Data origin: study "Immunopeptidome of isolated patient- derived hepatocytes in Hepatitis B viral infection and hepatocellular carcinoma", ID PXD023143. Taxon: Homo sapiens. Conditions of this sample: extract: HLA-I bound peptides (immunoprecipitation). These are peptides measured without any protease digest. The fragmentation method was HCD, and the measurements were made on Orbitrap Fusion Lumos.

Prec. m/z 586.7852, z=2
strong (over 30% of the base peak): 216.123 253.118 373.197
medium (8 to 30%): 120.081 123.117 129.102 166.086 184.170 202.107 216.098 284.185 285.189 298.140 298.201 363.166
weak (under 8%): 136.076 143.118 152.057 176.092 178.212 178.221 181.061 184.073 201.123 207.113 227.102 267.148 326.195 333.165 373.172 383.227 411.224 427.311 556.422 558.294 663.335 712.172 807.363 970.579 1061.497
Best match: SQFFPEAISF - 99%
Calculated monoisotopic mass: 1171.5550 Da | Intensity explained: 31%
Fragment assignments: 166.086 = y1; 253.118 = y2; 663.335 = y6; 216.098 = b2; 363.166 = b3; 807.363 = b7; 298.140 = internal PEA; 411.224 = internal PEAI; 120.081 = immonium F